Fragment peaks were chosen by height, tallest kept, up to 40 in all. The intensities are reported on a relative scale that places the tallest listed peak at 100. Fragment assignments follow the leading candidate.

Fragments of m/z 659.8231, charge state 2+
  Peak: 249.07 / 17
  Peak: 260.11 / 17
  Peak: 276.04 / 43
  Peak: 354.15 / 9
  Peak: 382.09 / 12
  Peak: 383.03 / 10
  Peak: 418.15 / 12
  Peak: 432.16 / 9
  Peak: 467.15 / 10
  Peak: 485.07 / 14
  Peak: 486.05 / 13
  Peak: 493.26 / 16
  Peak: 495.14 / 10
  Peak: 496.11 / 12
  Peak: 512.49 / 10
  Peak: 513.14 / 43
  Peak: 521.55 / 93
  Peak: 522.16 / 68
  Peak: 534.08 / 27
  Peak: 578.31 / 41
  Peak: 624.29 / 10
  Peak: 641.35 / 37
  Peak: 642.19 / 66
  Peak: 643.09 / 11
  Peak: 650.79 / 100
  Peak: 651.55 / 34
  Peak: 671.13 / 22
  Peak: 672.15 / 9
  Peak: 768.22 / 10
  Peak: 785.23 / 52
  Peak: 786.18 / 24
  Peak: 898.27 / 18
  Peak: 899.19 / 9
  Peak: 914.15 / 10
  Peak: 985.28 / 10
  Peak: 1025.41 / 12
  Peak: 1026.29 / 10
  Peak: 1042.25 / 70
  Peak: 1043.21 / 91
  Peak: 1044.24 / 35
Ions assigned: 276.04: y2 +TR, 534.08: y4 +EE, 671.13: y5 +H, 785.23: y6 +N, 898.27: y7 +L, 985.28: y8 +S, 493.26: y8 2+, 1042.25: y9 +G, 521.55: y9 2+, 578.31: y10 2+ +L, 914.15: b8, 1043.21: b9 +E, 768.22: b7-NH3, 249.07: a2, 1025.41: b9-H2O or y9-NH3, 650.79: precursor-H2O 2+, 672.15: y5 isotope, 786.18: y6 isotope, 899.19: y7 isotope, 1044.24: b9 isotope
Sequence: YLGSLNHEETR - 0.99
Modified residues: none; Theoretical neutral mass: 1317.6313 Da; Precursor mass error: +0.2 ppm; Protein match: Porphobilinogen deaminase, chloroplastic (KP509_01G124300, A0A8T2VH54); Order not fixed by the main ion series: T10-R11

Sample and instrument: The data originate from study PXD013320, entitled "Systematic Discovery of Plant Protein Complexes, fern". Material from Ceratopteris richardii was analysed. Sample details: run type: fraction series; material: frond extract; extract: native extract, size exclusion chromatography. Proteolysis: trypsin. The experiment used Orbitrap Fusion as its mass spectrometer. Fragment m/z values are accurate only to about 0.5.